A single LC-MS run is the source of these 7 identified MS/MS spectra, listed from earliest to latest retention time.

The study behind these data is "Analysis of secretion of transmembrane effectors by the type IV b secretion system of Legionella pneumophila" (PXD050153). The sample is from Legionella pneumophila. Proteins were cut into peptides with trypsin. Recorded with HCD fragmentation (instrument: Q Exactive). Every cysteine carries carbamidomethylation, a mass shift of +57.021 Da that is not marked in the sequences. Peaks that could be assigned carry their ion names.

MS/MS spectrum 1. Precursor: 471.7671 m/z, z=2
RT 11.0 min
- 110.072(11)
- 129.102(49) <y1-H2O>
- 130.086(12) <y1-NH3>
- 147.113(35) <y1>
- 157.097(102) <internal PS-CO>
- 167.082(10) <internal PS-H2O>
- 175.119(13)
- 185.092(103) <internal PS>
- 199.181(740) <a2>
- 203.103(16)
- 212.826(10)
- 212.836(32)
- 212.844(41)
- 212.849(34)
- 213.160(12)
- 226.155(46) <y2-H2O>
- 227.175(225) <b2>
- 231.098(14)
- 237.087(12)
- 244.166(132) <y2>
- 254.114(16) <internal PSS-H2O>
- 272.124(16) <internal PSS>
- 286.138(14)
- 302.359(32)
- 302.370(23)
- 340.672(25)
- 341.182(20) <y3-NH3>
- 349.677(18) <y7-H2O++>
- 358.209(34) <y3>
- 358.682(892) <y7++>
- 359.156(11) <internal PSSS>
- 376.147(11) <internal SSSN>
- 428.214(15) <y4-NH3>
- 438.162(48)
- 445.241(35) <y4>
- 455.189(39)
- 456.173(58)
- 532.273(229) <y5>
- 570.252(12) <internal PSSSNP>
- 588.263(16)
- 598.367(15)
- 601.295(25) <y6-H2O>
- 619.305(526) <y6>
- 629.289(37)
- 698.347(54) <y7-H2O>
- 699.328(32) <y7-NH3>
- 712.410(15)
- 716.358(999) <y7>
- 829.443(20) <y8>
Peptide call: ILPSSSNPK [0.99]
Calculated mass: 941.5182 Da | Precursor error: +1.5 ppm | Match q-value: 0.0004 | From protein: Cytochrome d ubiquinol oxidase subunit II (cydB, A0AAN5PHH7) | Precursor neutral mass: 941.520 Da | Residues the ladder does not order: none

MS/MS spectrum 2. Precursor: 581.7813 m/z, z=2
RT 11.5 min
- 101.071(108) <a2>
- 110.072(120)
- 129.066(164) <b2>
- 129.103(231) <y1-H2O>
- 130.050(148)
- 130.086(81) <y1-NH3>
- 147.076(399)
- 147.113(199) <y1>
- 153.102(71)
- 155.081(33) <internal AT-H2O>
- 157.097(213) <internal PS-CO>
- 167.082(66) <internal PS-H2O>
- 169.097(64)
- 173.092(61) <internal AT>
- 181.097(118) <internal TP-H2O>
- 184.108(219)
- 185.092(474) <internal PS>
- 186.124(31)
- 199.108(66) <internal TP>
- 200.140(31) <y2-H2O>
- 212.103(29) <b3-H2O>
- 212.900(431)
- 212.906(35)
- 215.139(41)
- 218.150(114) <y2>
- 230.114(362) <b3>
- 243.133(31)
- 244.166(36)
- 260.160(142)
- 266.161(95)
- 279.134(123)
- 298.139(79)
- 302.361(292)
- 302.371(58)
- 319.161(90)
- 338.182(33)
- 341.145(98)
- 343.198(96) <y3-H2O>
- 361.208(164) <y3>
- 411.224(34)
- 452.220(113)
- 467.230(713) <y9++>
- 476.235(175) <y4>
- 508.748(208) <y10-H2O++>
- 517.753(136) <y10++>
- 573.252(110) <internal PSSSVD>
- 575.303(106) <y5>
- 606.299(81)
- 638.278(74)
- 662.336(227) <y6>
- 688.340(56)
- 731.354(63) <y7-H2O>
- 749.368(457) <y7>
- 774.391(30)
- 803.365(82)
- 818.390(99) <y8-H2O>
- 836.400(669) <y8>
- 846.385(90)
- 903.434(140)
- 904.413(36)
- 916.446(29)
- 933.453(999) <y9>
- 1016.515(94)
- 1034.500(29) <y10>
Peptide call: GATPSSSVDE(+14.02)AK [0.90]
Calculated mass: 1161.5513 Da | Precursor error: -2.8 ppm | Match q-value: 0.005 | Precursor neutral mass: 1161.548 Da | Residues the ladder does not order: G1-A2

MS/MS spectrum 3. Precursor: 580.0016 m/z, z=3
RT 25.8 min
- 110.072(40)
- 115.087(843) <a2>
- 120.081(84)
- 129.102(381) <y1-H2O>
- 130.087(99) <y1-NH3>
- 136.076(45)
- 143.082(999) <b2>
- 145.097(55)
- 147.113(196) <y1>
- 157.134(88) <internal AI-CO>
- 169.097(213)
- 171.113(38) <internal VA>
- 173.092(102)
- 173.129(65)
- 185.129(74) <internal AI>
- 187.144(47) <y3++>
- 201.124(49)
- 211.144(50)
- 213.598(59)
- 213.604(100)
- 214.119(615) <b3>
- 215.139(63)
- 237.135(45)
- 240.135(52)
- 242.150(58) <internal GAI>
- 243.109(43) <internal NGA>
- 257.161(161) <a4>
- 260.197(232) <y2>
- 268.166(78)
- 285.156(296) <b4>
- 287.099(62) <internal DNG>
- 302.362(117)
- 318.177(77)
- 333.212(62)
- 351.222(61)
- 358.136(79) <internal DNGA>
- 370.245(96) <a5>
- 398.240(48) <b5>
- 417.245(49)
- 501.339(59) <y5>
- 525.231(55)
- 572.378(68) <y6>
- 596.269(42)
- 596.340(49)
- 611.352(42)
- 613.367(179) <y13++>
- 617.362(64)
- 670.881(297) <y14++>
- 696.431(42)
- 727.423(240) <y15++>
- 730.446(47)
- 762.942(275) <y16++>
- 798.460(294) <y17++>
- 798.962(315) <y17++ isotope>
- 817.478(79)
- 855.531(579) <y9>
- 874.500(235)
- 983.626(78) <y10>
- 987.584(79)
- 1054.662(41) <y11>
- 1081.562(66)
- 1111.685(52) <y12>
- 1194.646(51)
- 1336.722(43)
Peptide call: AAAAIDNGAKPSVAGAILK [0.99]
Calculated mass: 1736.9785 Da | Precursor error: +2.6 ppm | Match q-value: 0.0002 | Precursor neutral mass: 1736.983 Da | Residues the ladder does not order: P11-V13, G15-A16

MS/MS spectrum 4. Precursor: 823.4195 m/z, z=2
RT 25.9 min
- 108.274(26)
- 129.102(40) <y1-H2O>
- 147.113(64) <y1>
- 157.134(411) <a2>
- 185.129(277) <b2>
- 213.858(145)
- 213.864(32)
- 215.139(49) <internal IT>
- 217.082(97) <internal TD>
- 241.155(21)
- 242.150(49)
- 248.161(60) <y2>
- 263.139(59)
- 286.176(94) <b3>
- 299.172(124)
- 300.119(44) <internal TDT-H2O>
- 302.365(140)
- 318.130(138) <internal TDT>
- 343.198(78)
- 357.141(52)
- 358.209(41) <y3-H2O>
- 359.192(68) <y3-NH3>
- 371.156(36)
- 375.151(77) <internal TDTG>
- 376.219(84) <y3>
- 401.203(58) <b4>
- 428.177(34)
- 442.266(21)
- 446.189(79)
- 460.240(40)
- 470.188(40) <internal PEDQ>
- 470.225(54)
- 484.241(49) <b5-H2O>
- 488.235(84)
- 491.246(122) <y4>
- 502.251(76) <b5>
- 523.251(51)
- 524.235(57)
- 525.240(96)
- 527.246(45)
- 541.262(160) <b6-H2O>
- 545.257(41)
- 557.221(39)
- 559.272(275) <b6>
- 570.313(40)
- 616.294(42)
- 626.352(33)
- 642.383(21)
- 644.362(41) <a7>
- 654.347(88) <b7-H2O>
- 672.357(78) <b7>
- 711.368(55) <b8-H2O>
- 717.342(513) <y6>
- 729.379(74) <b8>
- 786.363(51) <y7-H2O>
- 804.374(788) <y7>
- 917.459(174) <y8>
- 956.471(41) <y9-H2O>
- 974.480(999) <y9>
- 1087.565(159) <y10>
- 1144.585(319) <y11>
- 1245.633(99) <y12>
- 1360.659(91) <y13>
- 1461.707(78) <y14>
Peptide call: AITDTGIGISPEDQTK [0.99]
Calculated mass: 1644.8206 Da | Precursor error: +2.3 ppm | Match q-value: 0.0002 | Precursor neutral mass: 1644.824 Da | Residues the ladder does not order: A1-I2, P11-E12

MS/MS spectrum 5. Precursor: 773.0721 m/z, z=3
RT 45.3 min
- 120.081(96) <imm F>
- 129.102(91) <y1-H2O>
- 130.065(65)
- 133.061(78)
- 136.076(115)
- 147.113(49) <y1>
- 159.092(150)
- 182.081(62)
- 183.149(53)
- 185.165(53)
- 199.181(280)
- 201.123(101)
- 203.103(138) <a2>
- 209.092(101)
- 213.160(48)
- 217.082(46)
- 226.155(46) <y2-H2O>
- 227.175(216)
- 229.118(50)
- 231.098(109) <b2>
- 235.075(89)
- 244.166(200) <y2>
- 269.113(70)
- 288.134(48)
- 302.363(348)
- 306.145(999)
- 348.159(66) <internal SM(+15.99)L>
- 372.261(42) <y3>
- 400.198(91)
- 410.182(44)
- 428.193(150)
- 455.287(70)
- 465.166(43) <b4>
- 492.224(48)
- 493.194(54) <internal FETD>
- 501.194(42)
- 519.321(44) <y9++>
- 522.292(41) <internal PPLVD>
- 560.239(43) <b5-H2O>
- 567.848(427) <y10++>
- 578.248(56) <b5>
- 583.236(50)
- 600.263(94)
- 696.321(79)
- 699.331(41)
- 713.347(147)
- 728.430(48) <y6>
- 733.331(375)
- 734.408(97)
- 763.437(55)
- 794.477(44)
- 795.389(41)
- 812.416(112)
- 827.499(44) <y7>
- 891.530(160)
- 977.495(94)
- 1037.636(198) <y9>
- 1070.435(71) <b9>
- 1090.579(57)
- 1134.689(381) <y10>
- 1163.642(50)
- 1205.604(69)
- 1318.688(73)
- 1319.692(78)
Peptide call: TESM(+15.99)LFETDIPPLVDQLKPK [0.99]
Calculated mass: 2316.1923 Da | Precursor error: +0.9 ppm | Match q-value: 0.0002 | Precursor neutral mass: 2316.194 Da | Residues the ladder does not order: T1-E2, S3-M4, F6-D9, P12-L13, D15-L17

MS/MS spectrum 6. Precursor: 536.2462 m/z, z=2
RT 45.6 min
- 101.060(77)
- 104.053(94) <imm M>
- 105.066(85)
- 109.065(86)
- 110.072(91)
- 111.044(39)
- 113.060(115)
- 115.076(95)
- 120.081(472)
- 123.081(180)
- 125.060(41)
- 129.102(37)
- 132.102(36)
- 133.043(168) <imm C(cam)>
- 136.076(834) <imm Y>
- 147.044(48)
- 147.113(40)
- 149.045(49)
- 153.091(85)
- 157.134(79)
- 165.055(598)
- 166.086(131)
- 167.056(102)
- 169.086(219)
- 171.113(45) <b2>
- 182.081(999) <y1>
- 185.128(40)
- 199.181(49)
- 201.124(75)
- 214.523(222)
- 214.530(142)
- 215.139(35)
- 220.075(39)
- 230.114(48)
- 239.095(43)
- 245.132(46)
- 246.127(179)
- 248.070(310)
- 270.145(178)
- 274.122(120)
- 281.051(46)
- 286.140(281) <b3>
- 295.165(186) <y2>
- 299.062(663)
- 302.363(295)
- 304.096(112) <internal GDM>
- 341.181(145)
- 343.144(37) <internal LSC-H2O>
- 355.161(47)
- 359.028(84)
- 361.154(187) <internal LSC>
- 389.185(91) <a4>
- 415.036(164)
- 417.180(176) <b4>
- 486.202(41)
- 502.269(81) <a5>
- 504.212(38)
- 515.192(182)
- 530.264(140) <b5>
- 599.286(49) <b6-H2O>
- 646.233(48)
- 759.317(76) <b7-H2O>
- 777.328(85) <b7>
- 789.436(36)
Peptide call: LGDMLSCLY [0.99]
Calculated mass: 1070.4777 Da | Precursor error: +0.2 ppm | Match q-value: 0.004 | Precursor neutral mass: 1070.478 Da | Residues the ladder does not order: L1-G2, S6-C7

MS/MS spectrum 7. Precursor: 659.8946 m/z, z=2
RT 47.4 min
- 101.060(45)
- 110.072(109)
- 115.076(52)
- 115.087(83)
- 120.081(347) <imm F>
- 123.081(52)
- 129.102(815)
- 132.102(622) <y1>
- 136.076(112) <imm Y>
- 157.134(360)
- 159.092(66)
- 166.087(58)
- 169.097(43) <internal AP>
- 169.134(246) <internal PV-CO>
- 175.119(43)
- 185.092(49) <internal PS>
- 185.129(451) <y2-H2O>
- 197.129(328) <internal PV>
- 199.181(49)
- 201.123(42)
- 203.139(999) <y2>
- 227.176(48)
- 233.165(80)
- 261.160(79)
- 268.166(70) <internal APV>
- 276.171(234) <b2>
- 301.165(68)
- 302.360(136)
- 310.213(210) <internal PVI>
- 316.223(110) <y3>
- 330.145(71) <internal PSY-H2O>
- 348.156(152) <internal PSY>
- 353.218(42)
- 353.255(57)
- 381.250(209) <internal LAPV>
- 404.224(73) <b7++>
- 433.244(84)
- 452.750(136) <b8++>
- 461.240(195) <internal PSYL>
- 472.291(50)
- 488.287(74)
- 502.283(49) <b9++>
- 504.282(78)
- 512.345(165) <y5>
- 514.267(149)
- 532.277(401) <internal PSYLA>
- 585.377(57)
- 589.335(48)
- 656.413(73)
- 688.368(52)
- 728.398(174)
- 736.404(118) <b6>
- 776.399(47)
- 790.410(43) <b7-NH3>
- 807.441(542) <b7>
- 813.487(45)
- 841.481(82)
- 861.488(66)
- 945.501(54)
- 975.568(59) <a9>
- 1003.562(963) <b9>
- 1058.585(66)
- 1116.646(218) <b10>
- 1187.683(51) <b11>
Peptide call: FKPSYLAPVIAL [0.99]
Calculated mass: 1317.7697 Da | Precursor error: +3.8 ppm | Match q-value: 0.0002 | Precursor neutral mass: 1317.775 Da | Residues the ladder does not order: F1-K2, P3-L6